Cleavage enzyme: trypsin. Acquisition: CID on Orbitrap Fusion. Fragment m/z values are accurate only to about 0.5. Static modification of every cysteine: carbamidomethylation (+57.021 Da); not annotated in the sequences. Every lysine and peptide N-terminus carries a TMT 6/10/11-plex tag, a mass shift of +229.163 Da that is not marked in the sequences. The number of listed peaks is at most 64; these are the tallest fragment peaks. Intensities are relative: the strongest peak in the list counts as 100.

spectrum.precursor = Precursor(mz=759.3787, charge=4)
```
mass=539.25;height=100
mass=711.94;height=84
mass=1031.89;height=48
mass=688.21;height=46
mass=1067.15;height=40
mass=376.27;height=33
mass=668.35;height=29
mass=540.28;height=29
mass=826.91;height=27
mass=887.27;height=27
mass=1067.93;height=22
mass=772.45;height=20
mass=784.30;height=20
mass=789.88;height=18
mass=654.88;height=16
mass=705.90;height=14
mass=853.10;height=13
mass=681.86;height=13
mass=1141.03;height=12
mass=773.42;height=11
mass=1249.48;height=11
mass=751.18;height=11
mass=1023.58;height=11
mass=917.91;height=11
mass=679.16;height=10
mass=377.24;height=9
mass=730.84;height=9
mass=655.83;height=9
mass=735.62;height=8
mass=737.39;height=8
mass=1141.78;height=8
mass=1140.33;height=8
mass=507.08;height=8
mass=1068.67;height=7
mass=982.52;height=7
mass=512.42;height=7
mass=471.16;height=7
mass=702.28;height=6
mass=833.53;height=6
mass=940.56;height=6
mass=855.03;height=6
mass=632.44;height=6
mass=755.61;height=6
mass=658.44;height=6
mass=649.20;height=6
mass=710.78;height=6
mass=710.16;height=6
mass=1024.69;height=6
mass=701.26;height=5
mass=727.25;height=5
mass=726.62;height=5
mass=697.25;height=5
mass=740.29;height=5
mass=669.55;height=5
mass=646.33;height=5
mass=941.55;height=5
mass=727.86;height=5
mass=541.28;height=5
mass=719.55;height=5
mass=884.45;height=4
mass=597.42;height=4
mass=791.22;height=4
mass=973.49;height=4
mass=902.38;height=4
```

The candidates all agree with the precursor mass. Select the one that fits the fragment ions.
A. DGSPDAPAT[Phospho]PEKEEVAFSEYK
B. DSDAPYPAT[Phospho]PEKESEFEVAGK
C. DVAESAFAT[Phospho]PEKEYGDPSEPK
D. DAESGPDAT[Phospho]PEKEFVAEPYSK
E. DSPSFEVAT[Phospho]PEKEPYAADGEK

A, DGSPDAPAT[Phospho]PEKEEVAFSEYK.

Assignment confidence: probable
Explained peaks: 376.27 [y1] | 377.24 [y1 isotope] | 539.25 [y2] | 540.28 [y2 isotope] | 668.35 [y3] | 701.26 [b5] | 737.39 [y4-H2O] | 772.45 [b6] | 773.42 [b6 isotope] | 853.10 [b12++] | 884.45 [y5-H2O] | 902.38 [y5] | 917.91 [b13++] | 940.56 [b8] | 973.49 [y6] | 1023.58 [b9-H3PO4] | 1024.69 [b9-H3PO4 isotope] | 1031.89 [b15++] | 1067.15 [b16++] | 1141.03 [b17++] | 1249.48 [b11-H3PO4]